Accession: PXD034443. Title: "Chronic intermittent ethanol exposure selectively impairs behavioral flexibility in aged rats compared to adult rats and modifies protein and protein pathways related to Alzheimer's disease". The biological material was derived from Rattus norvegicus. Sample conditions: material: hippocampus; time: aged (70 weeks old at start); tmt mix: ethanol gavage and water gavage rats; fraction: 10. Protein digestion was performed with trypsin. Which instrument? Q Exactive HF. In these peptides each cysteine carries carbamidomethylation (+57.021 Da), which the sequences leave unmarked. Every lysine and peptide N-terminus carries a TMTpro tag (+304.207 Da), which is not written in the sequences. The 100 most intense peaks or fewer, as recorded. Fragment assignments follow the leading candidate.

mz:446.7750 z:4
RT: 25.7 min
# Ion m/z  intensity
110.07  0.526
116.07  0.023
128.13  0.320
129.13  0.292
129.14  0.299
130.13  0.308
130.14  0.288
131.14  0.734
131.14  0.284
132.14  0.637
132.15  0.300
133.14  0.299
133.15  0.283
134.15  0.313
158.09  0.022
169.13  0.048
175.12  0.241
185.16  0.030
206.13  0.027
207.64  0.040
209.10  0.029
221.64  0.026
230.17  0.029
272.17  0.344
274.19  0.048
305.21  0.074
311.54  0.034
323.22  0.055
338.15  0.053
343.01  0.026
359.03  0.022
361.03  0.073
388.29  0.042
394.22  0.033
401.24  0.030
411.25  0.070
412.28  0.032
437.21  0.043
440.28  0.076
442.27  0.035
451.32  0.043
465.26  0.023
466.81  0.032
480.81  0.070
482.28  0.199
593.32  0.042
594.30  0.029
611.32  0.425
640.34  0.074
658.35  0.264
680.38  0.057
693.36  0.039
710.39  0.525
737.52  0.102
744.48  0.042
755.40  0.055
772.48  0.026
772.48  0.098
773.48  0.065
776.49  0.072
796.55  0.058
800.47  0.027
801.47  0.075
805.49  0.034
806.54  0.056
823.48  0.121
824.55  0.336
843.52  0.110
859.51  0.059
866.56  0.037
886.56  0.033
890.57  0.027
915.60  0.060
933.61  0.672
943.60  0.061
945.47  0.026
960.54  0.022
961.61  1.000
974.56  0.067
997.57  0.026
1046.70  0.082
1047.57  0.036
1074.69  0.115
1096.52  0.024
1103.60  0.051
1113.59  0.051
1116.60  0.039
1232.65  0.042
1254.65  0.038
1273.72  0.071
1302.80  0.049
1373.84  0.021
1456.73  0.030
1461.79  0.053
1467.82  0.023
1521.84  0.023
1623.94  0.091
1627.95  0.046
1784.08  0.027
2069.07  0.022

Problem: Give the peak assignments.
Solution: 175.12 = y1, 274.19 = y2, 411.25 = y3, 206.13 = y3++, 482.28 = y4, 611.32 = y5, 710.39 = y6, 823.48 = y7, 960.54 = y8, 1047.57 = y9, 737.52 = b1, 824.55 = b2, 961.61 = b3, 1074.69 = b4, 1302.80 = b6, 1373.84 = b7, 805.49 = b9++, 158.09 = y1-NH3, 394.22 = y3-NH3, 465.26 = y4-NH3, 593.32 = y5-H2O, 594.30 = y5-NH3, 693.36 = y6-NH3, 806.54 = b2-H2O, 943.60 = b3-H2O, 796.55 = a2, 933.61 = a3, 1046.70 = a4, 442.27 = prec-H2O++++, 1784.08 = prec, 209.10 = internal AH, 338.15 = internal EAH, 437.21 = internal VEAH, 110.07 = imm(H), 305.21 = intact tag, 128.13 = tag reporter, 129.13 = tag reporter, 129.14 = tag reporter, 130.13 = tag reporter, 130.14 = tag reporter, 131.14 = tag reporter, 131.14 = tag reporter, 132.14 = tag reporter, 132.15 = tag reporter, 133.14 = tag reporter, 133.15 = tag reporter, 134.15 = tag reporter

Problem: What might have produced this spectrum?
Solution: KSHIVEAHVR, probable, 85%; KSHLVEAHVR, unlikely, 15%
Leucine and isoleucine cannot be told apart here.

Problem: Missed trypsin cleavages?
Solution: Number missed: 1, directly after K1.